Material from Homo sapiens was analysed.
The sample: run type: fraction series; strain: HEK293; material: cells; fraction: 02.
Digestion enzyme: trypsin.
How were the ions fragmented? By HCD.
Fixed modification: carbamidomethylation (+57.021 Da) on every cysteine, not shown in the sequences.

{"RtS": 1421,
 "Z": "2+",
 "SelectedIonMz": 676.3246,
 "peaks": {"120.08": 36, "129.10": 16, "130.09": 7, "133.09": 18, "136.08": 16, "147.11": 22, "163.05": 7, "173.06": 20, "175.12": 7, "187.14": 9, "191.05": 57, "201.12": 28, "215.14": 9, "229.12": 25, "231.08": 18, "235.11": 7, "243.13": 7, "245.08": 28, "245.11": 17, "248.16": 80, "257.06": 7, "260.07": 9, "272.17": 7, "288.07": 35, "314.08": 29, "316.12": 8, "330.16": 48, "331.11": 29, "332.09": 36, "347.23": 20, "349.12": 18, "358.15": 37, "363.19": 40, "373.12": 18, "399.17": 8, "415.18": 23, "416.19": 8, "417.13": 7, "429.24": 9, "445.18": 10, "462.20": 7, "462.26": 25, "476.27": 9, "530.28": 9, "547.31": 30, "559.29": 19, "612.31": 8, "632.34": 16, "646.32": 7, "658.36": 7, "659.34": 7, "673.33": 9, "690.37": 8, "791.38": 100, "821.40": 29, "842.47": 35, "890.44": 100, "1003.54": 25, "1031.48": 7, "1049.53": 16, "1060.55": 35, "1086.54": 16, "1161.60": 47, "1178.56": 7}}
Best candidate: (+43.01)-M(+15.99)TGLVDEAIDTK (prob. 0.99)
PTMs: carbamylation on the N-terminus and oxidation on M1 | Error: +0.7 ppm | Intensity explained: 56% | Cleavages seen: 10 of 11 | Species: Homo sapiens | Residues whose order the peaks leave open: D6-E7
Ions assigned: 129.10 = y1-H2O | 130.09 = y1-NH3 | 147.11 = y1 | 163.05 = a1 | 191.05 = b1 | 201.12 = internal ID-CO | 229.12 = internal ID | 245.08 = internal DE | 248.16 = y2 | 316.12 = internal DEA | 330.16 = y6-NH3++ | 331.11 = b3-H2O | 349.12 = b3 | 363.19 = y3 | 415.18 = internal VDEA | 462.20 = b4 | 476.27 = y4 | 530.28 = y5-NH3 | 547.31 = y5 | 791.38 = y7 | 890.44 = y8 | 1003.54 = y9 | 1060.55 = y10 | 1161.60 = y11